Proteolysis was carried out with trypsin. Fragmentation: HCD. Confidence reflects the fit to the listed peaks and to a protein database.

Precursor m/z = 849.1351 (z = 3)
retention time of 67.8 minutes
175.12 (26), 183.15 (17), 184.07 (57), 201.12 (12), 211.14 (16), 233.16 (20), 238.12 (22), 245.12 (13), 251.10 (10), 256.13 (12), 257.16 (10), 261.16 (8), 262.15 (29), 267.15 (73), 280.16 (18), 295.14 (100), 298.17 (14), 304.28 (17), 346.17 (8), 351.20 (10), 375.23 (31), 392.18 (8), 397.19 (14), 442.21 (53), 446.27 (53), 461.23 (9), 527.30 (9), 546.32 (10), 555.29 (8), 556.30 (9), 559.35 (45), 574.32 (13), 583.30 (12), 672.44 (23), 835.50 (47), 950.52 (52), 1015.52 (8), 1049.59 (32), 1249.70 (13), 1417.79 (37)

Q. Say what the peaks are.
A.
175.12: y1
262.15: y2
375.23: y3
446.27: y4
559.35: y5
672.44: y6
835.50: y7
950.52: y8
1049.59: y9
1249.70: y11
1417.79: y13
295.14: b2
442.21: b3
555.29: b4
1015.52: b8
245.12: y2-NH3
267.15: a2
527.30: a4
183.15: internal-IP-CO
201.12: internal-LS
211.14: internal-IP
233.16: internal-FI-CO
238.12: internal-PAS-H2O
251.10: internal-SY
256.13: internal-PAS
261.16: internal-FI
280.16: internal-PLS-H2O
298.17: internal-PLS
392.18: internal-DYL
574.32: internal-PLSYL
583.30: internal-PASLVD

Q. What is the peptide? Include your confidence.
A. FFFIPLSYLPASLVDYLLAISR (90%)